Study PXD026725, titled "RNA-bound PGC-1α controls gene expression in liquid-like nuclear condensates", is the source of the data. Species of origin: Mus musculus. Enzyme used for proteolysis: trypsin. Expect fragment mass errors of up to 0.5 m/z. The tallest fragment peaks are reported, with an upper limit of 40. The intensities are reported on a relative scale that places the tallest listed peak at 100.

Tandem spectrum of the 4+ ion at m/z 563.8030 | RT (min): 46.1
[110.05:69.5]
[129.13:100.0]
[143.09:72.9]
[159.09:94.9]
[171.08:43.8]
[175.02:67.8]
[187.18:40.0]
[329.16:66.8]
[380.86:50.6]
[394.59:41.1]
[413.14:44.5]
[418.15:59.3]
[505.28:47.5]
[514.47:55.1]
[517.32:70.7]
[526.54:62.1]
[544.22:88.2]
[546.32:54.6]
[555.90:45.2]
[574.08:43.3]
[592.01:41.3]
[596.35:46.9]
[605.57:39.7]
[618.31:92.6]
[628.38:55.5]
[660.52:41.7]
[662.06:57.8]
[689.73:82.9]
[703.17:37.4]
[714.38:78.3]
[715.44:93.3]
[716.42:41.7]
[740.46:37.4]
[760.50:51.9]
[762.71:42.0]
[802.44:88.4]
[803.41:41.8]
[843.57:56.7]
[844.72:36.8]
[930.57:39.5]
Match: SVSRNPFANVHLKPTVTNDR
Confidence: 90%
Elemental formula: C97H158N32O30
Error: +0.3 ppm
Intensity explained: 31%
Bond coverage: 8 of 19
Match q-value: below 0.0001
From protein: BAR/IMD domain-containing adapter protein 2 (Baiap2, Q8BKX1)
Protein's organism: Mus musculus
Interpreted peaks: 175.02 y1, 505.28 y4, 802.44 y7, 930.57 y8, 660.52 y17+++, 187.18 b2, 544.22 b5, 605.57 b11++, 662.06 b12++, 159.09 a2, 110.05 H immonium, 803.41 y7 iso1